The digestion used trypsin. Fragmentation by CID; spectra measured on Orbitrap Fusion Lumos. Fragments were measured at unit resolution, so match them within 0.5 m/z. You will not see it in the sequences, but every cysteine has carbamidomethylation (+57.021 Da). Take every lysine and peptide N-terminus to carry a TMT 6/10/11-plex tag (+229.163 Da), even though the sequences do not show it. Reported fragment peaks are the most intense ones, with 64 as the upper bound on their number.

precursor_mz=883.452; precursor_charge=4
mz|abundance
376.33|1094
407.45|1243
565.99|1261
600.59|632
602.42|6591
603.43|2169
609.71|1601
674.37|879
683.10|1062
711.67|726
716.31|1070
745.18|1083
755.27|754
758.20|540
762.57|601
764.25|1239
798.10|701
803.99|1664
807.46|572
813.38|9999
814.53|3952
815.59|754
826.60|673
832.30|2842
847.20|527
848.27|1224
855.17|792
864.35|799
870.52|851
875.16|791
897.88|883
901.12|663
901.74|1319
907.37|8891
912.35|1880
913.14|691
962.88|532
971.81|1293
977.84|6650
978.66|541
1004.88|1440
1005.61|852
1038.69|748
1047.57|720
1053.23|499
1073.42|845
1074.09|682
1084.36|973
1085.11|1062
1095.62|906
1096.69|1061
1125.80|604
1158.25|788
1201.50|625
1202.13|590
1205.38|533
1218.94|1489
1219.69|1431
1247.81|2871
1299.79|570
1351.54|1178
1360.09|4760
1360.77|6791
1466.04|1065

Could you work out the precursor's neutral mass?
First m/z − 1.00728, then × 4: 3529.779 Da.

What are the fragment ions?
y1 (376.33), y3 (602.42), y4 (716.31), y5 (813.38), y5(2+) (407.45), y7 (1038.69), y8 (1095.62), y10 (1299.79), y12(2+) (762.57), y13(2+) (826.60), y14(2+) (855.17), y19(2+) (1084.36), y21(2+) (1201.50), b6 (901.74), b8(2+) (565.99), b9(2+) (609.71), b10(2+) (683.10), b11(2+) (711.67), b15(2+) (912.35), b17(2+) (1004.88), b18(2+) (1073.42), b21(2+) (1218.94), b24(2+) (1360.09), y3 13C (603.43), y5 13C (814.53)

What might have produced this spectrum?
- RPFAVTTQSFGSNAEGQHSGFGPQPNPEK - 99%